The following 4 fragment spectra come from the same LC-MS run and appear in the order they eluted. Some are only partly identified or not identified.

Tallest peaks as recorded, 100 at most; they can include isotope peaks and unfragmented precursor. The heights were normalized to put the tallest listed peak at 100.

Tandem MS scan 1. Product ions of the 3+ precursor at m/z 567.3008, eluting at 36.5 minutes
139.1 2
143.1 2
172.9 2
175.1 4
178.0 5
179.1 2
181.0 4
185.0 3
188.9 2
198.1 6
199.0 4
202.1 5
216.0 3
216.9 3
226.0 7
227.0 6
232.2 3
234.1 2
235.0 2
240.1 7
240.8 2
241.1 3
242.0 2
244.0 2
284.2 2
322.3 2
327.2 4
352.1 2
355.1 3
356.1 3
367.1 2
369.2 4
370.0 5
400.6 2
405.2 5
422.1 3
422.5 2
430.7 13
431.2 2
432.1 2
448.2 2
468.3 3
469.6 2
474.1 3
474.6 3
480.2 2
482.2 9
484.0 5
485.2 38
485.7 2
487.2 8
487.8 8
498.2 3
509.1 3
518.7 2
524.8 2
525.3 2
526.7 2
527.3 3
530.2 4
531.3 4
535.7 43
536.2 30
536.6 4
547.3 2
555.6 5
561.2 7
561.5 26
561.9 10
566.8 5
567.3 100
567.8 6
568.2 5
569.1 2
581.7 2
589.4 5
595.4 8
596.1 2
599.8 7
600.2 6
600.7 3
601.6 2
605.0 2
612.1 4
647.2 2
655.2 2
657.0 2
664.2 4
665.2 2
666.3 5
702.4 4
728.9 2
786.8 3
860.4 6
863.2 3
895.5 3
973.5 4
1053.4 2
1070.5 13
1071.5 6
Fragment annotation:
175.1 y1 +R
232.2 y2 +G
369.2 y3 +H
482.2 y4 +L
595.4 y5 +L
860.4 y7 +H(cam)A
430.7 y7²⁺
973.5 y8 +L
487.2 y8²⁺
1070.5 y9 +P
535.7 y9²⁺
599.8 y10²⁺ +K
664.2 y11²⁺ +E
728.9 y12²⁺ +E
244.0 b2 +QD
226.0 b2-H2O
216.0 a2
561.5 precursor-H2O³⁺
1071.5 y9 isotope
Suggested sequence: QDEEKPLH(cam)ALLHGR
Confidence: 0.75

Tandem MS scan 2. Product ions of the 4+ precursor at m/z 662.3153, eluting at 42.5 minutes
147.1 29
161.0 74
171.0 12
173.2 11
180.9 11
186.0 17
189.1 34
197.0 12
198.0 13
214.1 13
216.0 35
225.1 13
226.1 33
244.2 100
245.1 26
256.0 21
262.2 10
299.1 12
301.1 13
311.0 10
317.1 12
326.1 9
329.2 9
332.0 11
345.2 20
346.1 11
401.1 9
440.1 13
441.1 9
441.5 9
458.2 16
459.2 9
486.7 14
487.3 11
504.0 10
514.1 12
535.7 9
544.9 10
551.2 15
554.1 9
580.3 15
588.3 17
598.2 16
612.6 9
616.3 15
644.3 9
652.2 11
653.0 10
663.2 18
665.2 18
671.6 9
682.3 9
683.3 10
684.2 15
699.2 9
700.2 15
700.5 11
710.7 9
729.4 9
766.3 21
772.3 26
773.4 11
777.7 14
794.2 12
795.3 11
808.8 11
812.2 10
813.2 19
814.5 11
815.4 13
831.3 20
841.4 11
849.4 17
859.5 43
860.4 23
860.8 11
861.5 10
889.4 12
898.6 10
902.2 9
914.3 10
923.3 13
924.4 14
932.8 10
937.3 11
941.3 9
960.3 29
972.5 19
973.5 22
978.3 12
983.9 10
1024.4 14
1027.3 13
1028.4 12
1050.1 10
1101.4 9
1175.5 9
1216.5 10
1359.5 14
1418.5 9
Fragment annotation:
147.1 y1 +K
244.2 y2 +P
345.2 y3 +T
458.2 y4 +L
644.3 y5 +E(cam)
859.5 y7 +SK
972.5 y8 +L
1216.5 y10 +DE
652.2 y11²⁺ +S
889.4 y15²⁺
189.1 b2 +TS
317.1 b3 +Q
226.1 y2-H2O
171.0 b2-H2O
299.1 b3-H2O
766.3 b7-NH3
161.0 a2
860.4 y7 isotope
Suggested sequence: TSQLTDHSEETNSDELSKE(cam)LTPK
Confidence: 0.70
Next best: TSQLTDHSEETNSDELSK(cam)ELTPK (confidence 0.05)

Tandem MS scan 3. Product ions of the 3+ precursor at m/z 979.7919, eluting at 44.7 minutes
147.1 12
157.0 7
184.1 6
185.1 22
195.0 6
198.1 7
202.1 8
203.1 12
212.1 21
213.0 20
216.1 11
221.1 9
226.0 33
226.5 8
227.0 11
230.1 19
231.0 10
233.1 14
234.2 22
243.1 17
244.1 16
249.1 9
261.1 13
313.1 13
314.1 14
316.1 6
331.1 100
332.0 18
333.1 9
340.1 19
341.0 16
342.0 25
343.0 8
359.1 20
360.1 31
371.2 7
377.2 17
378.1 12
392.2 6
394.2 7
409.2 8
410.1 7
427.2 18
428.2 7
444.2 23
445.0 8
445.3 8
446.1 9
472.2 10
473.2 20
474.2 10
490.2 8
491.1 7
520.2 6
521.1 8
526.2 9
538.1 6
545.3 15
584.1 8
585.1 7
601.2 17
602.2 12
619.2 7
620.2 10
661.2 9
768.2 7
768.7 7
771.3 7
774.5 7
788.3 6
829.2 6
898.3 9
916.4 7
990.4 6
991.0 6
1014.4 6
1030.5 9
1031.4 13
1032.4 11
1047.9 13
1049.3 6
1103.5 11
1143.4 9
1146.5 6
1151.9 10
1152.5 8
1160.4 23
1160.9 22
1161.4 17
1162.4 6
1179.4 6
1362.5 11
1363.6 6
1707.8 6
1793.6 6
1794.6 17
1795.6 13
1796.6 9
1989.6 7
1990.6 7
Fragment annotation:
147.1 y1 +K
234.2 y2 +S
331.1 y3 +P
444.2 y4 +L
545.3 y5 +T
788.3 y7 +QN(deam)
916.4 y8 +K
1030.5 y9 +N
990.4 y18²⁺
1047.9 y19²⁺ +N
1160.4 y21²⁺ +PQ
230.1 b2 +QT
377.2 b3 +F
490.2 b4 +L
619.2 b5 +E
216.1 y2-H2O
313.1 y3-H2O
314.1 y3-NH3
427.2 y4-NH3
771.3 y7-NH3
212.1 b2-H2O
360.1 b3-NH3
472.2 b4-H2O
473.2 b4-NH3
601.2 b5-H2O
202.1 a2
Suggested sequence: QTFLEPQNSVSSEETDDNKQN(deam)TLPSK
Confidence: 0.75
Next best: QTFLEPQNSVSSEETDDNKQ(deam)NTLPSK (confidence 0.20)

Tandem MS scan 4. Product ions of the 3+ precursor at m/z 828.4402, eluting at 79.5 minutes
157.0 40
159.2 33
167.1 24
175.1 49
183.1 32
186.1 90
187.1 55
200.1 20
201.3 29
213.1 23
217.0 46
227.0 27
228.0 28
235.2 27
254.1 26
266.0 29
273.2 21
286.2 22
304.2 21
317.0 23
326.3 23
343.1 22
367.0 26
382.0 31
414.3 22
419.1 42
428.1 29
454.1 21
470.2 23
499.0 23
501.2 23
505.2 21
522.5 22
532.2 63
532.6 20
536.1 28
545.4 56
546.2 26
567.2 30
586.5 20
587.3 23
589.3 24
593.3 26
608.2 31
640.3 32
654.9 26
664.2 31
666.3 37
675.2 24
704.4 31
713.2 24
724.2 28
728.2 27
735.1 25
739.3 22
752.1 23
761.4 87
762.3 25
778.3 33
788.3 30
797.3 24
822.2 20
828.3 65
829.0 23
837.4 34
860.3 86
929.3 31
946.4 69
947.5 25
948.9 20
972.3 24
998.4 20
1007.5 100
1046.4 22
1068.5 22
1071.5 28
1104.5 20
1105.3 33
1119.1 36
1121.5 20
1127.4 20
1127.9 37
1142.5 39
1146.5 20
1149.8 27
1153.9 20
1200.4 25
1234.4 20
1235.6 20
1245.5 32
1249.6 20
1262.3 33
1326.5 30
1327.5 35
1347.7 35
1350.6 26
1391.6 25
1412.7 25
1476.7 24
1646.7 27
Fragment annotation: nothing assigned
Suggested sequence: not identified

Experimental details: Enzymatic digestion was performed using trypsin. Fragmentation method: HCD. Fragments were measured at unit resolution, so match them within 0.5 m/z.